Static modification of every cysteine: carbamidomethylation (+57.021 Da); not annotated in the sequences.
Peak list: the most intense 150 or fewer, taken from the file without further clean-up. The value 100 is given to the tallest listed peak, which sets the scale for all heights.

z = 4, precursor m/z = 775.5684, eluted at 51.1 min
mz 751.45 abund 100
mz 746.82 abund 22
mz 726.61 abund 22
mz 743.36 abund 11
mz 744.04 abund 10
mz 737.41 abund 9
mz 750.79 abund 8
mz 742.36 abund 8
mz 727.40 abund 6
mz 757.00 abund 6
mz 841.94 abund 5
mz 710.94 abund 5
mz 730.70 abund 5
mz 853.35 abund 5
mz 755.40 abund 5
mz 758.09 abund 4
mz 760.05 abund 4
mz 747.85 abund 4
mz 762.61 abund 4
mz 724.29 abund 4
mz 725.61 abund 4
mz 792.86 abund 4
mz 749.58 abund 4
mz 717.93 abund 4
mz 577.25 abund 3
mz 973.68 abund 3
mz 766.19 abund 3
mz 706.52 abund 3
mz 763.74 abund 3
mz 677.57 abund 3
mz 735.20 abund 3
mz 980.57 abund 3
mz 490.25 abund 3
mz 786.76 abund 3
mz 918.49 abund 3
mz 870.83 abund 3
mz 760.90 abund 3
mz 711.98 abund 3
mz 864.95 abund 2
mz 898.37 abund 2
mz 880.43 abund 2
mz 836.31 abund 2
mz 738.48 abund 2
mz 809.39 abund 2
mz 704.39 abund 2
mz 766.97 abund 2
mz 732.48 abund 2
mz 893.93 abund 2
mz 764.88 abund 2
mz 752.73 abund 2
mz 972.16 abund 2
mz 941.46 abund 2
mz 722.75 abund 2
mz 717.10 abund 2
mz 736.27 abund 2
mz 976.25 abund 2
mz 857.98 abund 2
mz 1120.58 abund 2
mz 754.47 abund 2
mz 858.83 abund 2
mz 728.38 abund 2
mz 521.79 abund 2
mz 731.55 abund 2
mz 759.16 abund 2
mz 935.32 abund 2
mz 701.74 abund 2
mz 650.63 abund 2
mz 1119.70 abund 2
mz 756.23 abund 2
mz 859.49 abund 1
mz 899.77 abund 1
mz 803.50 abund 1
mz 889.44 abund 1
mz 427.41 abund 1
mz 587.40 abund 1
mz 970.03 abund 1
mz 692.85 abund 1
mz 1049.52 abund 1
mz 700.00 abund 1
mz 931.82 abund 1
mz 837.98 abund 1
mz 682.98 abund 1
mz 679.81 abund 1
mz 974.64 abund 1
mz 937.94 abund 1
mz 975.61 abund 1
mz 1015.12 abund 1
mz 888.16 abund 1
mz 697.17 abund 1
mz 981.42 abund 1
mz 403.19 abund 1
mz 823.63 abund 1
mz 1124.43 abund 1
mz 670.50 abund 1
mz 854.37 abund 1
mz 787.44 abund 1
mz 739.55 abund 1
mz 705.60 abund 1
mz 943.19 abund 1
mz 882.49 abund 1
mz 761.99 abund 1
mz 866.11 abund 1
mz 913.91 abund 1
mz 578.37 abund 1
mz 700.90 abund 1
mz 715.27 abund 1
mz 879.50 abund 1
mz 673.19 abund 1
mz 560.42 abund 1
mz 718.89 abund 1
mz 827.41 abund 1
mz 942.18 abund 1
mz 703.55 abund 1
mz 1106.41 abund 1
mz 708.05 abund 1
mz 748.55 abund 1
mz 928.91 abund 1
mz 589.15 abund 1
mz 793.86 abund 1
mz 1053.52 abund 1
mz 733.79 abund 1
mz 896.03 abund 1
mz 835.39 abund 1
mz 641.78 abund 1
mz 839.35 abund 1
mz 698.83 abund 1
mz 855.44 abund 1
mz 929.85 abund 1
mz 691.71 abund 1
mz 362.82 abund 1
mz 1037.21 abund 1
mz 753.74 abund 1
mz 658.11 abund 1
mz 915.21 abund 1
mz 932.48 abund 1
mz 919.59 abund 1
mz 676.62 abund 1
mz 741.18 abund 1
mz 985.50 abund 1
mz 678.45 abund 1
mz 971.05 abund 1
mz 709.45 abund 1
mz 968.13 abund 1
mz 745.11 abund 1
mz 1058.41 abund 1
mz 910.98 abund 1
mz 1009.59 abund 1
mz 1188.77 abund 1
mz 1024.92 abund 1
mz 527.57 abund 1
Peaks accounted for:
ion	m/z
y4	490.25
y5 +S	577.25
y6 +M(ox)	724.29
y7 +E	853.35
y19²⁺	980.57
b22-NH3³⁺ or b22-H2O³⁺	744.04
p-H3PO4⁴⁺	751.45
y5 M+1	578.37
y7 M+1	854.37
Candidate sequences:
  T(ph)PEGRAS(ph)PALGSGHHDGSGDSLEM(ox)SSLDR | 0.50
  TPEGRAS(ph)PALGSGHHDGS(ph)GDSLEM(ox)SSLDR | 0.10
  T(ph)PEGRASPALGSGHHDGS(ph)GDSLEM(ox)SSLDR | 0.10
  T(ph)PEGRASPALGSGHHDGSGDS(ph)LEM(ox)SSLDR | 0.05

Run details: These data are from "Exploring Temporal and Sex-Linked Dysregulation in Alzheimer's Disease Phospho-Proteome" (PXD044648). Source species: Mus musculus. The enzyme used for digestion was trypsin. Which instrument and fragmentation? LTQ Orbitrap Elite and CID. The fragment scans are low resolution (about ±0.5 m/z).